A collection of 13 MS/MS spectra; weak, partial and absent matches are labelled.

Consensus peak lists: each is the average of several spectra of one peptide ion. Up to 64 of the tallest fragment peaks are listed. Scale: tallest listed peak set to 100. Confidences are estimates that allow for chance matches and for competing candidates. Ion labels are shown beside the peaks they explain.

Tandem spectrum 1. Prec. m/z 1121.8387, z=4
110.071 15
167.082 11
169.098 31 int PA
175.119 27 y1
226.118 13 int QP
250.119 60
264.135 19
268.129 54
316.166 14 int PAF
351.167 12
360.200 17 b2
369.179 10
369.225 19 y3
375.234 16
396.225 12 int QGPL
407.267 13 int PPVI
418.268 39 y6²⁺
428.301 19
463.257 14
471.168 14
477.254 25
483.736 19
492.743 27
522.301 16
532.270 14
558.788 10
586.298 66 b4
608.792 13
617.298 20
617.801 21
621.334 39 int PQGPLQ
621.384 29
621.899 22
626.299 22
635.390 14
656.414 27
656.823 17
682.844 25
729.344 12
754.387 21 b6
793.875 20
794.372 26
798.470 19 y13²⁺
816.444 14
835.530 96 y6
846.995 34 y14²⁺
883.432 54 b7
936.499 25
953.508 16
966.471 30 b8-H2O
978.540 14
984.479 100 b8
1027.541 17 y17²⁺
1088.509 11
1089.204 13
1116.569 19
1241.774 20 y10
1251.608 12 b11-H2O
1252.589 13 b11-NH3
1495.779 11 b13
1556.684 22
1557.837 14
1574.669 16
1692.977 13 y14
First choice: (itraq4)-SQPEPAETPSTLLPAFPQGPLQPPS(ph)PPPC(cam)PPVIPPK(itraq4)PPR (very likely)
Chemical formula: C198[13C]6H320N49[15N]2O58PS; Backbone bonds with an ion: 13 of 38; Protein match: Arf-GAP with Rho-GAP domain, ANK repeat and PH domain-containing protein 1 (Arap1, Q4LDD4); Order not fixed by the main ion series: S1-Q2, P3-E4, P5-A6, P9-L13, P14-Q22, P23-S25, P27-C29, P30-I33, P34-K36

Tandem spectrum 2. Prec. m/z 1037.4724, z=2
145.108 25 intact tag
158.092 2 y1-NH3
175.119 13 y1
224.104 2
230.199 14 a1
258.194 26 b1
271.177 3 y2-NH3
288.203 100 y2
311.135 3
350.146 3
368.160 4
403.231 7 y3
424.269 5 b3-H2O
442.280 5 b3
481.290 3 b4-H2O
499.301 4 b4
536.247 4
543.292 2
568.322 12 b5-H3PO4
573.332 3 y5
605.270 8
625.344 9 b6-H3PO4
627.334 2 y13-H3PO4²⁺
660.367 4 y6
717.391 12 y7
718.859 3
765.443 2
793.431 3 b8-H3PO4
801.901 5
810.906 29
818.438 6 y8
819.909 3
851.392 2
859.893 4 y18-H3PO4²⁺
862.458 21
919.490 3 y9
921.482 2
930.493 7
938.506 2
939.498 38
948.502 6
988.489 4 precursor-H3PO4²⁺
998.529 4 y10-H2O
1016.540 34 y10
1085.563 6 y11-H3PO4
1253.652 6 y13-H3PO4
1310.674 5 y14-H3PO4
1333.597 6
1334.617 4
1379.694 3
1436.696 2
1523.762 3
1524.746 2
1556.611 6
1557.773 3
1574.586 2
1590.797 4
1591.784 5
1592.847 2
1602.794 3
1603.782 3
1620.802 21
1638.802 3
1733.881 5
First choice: (itraq4)-LPSGS(ph)GPAS(ph)PTTGSAVDIR (very likely)
Chemical formula: C78[13C]3H138N23[15N]O35P2; Backbone bonds with an ion: 12 of 18; Order not fixed by the main ion series: P2-S3, S5-S9, A15-V16

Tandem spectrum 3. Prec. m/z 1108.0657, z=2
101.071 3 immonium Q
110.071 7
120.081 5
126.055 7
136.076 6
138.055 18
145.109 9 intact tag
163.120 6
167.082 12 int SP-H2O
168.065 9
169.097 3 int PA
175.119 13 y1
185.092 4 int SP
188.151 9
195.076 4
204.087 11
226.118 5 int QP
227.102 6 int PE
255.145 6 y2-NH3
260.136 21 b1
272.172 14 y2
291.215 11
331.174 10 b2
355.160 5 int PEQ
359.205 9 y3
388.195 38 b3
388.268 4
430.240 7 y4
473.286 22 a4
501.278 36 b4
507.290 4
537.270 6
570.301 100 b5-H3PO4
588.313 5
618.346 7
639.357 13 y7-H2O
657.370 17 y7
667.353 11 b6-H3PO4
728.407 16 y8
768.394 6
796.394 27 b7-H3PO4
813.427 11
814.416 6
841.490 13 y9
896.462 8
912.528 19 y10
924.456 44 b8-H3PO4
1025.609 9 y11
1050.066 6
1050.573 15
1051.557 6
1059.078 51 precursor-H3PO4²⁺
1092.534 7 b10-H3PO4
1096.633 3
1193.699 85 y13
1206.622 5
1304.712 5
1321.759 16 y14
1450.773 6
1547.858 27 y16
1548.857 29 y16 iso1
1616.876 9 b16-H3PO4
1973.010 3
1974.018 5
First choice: (itraq4)-DAGLS(ph)PEQPALALAGVAASPR (near certain)
Chemical formula: C90[13C]3H156N26[15N]O33P; Backbone bonds with an ion: 16 of 20; Protein match: Nuclear factor of activated T-cells, cytoplasmic 2 (Nfatc2, Q60591); Order not fixed by the main ion series: P6-E7, P9-A10, G15-A17

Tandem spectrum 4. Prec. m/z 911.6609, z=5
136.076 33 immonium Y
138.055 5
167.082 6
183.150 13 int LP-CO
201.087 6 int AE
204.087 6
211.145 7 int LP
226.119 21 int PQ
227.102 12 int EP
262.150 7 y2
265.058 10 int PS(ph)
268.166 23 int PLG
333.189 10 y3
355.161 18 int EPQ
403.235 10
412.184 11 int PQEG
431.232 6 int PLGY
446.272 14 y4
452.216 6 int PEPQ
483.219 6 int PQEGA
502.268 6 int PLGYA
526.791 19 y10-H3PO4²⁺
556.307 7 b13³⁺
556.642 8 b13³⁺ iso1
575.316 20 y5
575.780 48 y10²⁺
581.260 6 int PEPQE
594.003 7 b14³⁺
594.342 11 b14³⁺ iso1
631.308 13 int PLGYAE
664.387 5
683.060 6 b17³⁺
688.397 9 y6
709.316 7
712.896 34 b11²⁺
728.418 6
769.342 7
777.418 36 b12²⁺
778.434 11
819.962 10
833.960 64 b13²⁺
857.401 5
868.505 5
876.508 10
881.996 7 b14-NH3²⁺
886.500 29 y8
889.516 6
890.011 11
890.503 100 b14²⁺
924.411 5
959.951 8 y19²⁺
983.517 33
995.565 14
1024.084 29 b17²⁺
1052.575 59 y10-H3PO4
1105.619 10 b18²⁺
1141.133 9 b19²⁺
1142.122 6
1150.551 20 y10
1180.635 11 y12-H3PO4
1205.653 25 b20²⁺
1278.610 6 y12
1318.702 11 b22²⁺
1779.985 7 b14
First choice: (itraq4)-RGVHK(itraq4)EGSLGDELLPLGYAEPEPQEGASAGAPS(ph)PTLELASR (very likely)
Chemical formula: C189[13C]6H314N53[15N]2O68P; Backbone bonds with an ion: 17 of 40; Protein match: BTB/POZ domain-containing protein KCTD12 (Kctd12, Q6WVG3); Order not fixed by the main ion series: R1-D11, P15-G17, P21-E22, P23-A29, G30-A31, P32-S33, P34-T35, S40-R41

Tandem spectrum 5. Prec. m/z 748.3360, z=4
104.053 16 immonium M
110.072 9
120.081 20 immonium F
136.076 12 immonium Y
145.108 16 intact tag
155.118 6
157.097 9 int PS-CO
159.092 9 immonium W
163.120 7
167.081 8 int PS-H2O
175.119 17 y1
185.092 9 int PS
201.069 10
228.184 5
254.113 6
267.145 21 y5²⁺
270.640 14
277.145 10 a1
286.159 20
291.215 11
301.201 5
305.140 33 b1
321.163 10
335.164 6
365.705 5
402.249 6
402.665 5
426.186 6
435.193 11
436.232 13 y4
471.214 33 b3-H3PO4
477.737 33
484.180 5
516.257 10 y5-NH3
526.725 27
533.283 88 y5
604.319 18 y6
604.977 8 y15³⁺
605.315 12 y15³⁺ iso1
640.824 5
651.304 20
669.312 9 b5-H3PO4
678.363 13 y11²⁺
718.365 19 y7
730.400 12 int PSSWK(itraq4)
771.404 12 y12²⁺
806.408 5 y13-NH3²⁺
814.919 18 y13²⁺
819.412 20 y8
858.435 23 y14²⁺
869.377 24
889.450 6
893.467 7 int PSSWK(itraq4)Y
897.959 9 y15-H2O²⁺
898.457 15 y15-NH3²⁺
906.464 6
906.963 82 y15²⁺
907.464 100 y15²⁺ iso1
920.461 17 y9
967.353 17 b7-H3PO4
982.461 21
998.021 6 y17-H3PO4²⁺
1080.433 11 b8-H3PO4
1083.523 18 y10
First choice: (itraq4)-C(cam)PS(ph)PTMS(ph)LPSSWK(itraq4)YTTNAPGGFR (very likely)
Chemical formula: C120[13C]6H194N32[15N]2O42P2S2; Backbone bonds with an ion: 14 of 22; Protein match: Synaptopodin (Synpo, Q8CC35); Order not fixed by the main ion series: P2-L8, G20-F22

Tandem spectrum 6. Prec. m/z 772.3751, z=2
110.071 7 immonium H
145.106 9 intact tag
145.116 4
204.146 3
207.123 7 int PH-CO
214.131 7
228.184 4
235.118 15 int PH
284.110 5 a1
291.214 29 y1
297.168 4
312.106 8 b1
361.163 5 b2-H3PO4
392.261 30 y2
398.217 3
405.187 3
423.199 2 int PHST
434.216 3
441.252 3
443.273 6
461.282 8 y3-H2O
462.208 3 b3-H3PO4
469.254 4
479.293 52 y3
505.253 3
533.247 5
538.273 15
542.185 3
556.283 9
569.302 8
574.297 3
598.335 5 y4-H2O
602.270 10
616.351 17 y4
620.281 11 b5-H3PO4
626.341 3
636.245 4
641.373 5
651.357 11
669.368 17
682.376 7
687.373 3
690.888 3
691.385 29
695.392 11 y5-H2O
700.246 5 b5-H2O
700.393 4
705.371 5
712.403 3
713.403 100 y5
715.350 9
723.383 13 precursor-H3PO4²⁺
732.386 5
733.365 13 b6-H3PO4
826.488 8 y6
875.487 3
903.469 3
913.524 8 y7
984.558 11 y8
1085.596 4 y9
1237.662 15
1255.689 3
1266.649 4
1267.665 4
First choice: (itraq4)-S(ph)M(ox)TASLPHSTK(itraq4) (near certain)
Chemical formula: C56[13C]6H107N16[15N]2O23PS; Backbone bonds with an ion: 10 of 10; Protein match: Macrophage scavenger receptor types I and II (Msr1, P30204); Order not fixed by the main ion series: none

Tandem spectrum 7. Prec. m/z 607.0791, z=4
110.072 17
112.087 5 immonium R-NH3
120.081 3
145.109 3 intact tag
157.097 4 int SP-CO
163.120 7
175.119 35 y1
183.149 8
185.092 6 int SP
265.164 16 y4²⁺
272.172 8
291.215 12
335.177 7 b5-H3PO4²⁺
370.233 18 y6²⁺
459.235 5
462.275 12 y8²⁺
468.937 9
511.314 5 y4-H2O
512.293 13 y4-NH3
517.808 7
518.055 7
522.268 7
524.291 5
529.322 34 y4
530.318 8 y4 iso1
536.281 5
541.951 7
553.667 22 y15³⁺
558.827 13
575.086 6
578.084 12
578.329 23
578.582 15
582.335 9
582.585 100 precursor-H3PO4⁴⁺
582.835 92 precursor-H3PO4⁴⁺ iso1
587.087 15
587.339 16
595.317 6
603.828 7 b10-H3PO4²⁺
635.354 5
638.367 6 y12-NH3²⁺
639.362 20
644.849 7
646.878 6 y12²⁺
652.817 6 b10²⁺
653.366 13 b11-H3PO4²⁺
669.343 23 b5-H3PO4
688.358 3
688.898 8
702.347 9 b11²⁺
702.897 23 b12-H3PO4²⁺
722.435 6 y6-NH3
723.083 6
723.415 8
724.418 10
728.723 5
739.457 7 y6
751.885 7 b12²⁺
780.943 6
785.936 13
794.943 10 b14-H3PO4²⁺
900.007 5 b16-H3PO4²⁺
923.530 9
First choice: (itraq4)-DRSPS(ph)PLRGNVVPSPLPTRR (toss-up) or (itraq4)-DRS(ph)PSPLRGNVVPSPLPTRR (long shot)
The site of the modification is ambiguous.
Protein match: Calcium-regulated heat stable protein 1 (Carhsp1, Q9CR86)

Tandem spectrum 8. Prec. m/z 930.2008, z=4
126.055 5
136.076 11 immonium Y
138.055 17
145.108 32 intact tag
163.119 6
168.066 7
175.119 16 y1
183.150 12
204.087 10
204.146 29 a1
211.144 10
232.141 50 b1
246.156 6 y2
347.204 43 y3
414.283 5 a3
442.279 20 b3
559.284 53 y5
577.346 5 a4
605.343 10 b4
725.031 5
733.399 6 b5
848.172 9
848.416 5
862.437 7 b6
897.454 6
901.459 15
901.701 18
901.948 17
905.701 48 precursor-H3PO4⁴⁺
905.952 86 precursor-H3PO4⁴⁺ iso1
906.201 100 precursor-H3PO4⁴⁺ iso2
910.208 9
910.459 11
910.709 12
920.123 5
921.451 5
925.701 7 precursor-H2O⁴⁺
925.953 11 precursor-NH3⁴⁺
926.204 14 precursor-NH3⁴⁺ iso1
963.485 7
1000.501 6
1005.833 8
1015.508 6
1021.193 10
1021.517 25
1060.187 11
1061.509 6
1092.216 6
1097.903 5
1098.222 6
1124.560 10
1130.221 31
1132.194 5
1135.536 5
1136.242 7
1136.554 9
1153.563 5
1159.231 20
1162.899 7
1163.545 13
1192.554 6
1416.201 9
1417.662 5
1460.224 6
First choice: (itraq4)-SPLYQEC(cam)LLAEAEGRPLREPGSSHLGS(ph)PDTAR (likely) or (itraq4)-SPLYQEC(cam)LLAEAEGRPLREPGSS(ph)HLGSPDTAR (long shot) or (itraq4)-SPLYQEC(cam)LLAEAEGRPLREPGS(ph)SHLGSPDTAR (long shot)
The site of the modification is ambiguous.
Protein match: Regulator of G-protein signaling 14 (Rgs14, P97492)

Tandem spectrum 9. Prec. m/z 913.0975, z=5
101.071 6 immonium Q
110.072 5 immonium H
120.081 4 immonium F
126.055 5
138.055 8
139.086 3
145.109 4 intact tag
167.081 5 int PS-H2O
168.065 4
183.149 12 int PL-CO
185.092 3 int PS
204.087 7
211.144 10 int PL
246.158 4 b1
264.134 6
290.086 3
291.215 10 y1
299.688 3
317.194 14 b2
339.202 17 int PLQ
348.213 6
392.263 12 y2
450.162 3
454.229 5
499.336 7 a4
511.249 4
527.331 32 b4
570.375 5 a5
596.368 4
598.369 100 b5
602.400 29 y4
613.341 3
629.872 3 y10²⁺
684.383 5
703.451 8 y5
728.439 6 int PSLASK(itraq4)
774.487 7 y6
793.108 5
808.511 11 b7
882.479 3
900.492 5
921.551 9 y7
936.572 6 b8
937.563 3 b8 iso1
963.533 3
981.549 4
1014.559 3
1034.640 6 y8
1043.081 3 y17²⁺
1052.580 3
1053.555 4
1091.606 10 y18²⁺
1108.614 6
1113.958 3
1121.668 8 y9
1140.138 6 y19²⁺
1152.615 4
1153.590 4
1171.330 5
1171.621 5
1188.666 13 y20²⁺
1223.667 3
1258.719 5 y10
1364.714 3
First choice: (itraq4)-TAPLAPLQNGPSLASK(itraq4)PSS(ph)PPPPQQFVVQHSLFATPITK(itraq4) (likely) or (itraq4)-TAPLAPLQNGPSLAS(ph)K(itraq4)PSSPPPPQQFVVQHSLFATPITK(itraq4) (long shot) or (itraq4)-TAPLAPLQNGPSLASK(itraq4)PS(ph)SPPPPQQFVVQHSLFATPITK(itraq4) (long shot) or (itraq4)-TAPLAPLQNGPS(ph)LASK(itraq4)PSSPPPPQQFVVQHSLFATPITK(itraq4) (long shot)
The site of the modification is ambiguous.
Protein match: Myocardin-related transcription factor B (Mrtfb, P59759)

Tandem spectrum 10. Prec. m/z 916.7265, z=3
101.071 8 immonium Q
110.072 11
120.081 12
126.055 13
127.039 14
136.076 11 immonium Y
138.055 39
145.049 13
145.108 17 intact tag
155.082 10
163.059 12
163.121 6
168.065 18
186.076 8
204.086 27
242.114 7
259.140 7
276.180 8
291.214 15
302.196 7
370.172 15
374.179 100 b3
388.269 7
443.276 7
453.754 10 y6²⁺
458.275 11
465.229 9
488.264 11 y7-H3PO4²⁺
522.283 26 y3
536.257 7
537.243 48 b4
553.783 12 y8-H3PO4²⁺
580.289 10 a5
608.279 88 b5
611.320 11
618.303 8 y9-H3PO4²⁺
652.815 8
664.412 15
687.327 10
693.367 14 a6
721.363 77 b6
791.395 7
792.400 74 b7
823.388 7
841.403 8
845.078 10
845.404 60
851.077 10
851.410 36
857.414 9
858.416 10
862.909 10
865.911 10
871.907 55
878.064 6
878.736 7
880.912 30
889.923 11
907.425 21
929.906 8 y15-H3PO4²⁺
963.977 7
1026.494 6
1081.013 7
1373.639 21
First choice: (itraq4)-GGDYALAPGS(ph)QSSEMS(ph)LRDC(cam)K(itraq4)A (toss-up) or (itraq4)-GGDYALAPGSQSS(ph)EMS(ph)LRDC(cam)K(itraq4)A (long shot) or (itraq4)-GGDYALAPGSQS(ph)SEMS(ph)LRDC(cam)K(itraq4)A (long shot)
The site of the modification is ambiguous.

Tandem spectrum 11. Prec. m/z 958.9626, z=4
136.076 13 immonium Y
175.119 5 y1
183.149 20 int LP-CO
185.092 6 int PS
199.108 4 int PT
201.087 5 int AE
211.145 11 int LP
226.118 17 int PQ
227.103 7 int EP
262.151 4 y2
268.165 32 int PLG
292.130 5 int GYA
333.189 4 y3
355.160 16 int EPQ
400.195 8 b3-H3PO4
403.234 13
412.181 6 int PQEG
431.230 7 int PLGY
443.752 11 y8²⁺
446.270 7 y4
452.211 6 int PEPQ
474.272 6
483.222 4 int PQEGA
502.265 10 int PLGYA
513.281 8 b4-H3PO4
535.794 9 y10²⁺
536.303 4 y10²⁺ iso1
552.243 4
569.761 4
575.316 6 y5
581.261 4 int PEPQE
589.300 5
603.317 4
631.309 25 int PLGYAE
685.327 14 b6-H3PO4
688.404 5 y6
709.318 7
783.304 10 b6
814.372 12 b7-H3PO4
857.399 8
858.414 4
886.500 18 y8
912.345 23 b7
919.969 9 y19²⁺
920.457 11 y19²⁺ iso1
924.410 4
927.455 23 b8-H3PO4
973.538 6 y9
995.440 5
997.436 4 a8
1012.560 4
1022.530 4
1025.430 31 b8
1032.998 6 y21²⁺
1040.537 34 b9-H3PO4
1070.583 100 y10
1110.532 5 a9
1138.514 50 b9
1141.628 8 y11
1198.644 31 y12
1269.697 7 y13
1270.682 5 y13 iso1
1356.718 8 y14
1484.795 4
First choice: (itraq4)-EGS(ph)LGDELLPLGYAEPEPQEGASAGAPSPTLELASR (near certain)
Chemical formula: C160[13C]3H259N41[15N]O62P; Backbone bonds with an ion: 19 of 35; Protein match: BTB/POZ domain-containing protein KCTD12 (Kctd12, Q6WVG3); Order not fixed by the main ion series: E1-D6, P10-E15, P16-E17, P18-A22, P29-T30

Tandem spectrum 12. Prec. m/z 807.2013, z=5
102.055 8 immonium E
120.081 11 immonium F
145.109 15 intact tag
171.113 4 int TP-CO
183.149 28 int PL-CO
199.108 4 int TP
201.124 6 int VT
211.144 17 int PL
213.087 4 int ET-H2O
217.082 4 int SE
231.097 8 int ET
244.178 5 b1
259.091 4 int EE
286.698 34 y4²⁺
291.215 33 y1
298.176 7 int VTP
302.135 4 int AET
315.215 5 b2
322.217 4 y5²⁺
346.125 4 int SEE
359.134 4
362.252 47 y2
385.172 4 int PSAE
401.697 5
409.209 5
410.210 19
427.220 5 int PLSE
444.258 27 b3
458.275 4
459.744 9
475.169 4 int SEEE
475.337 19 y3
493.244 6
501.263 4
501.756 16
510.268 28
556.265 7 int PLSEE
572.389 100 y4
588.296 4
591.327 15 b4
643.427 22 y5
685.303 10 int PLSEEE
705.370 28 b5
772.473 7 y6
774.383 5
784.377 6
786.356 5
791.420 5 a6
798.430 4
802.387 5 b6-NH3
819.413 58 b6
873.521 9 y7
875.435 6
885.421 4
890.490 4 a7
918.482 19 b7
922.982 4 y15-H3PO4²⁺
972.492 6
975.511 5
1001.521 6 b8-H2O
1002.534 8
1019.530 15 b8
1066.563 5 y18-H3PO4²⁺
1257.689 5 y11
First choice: (itraq4)-VAEFNNVTPLSEEEVTSVK(itraq4)DMS(ph)PSAETEAPLAK(itraq4) (very likely) or (itraq4)-VAEFNNVTPLSEEEVTS(ph)VK(itraq4)DMSPSAETEAPLAK(itraq4) (long shot)
The site of the modification is ambiguous.
Chemical formula: C163[13C]9H280N40[15N]3O63PS; Backbone bonds with an ion: 16 of 32; Protein match: Microtubule-associated protein 4 (Map4, P27546); Order not fixed by the main ion series: P9-S22, P23-E26

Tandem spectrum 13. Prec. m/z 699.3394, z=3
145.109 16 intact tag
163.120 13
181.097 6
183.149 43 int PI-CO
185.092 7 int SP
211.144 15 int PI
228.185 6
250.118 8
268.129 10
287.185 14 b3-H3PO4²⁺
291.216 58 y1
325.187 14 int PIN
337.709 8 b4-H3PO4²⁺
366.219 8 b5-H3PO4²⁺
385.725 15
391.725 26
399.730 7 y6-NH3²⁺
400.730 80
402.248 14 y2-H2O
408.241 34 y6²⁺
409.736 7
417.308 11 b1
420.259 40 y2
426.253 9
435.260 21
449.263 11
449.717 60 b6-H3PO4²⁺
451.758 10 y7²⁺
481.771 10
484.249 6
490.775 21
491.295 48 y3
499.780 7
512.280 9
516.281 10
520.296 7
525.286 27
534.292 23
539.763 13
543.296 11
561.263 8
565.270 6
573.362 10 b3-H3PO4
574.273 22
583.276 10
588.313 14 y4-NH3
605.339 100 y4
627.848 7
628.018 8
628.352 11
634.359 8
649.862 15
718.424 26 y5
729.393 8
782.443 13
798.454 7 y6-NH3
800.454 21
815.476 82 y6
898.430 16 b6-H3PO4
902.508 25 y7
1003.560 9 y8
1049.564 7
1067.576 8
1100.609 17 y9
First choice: (itraq4)-K(itraq4)SS(ph)TGS(ph)PTSPINAEK(itraq4) (likely) or (itraq4)-K(itraq4)S(ph)STGS(ph)PTSPINAEK(itraq4) (long shot)
The site of the modification is ambiguous.
Protein match: Myosin light chain kinase, smooth muscle (Mylk, Q6PDN3)

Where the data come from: Biological source: Mus musculus. Precursor fragmentation: HCD.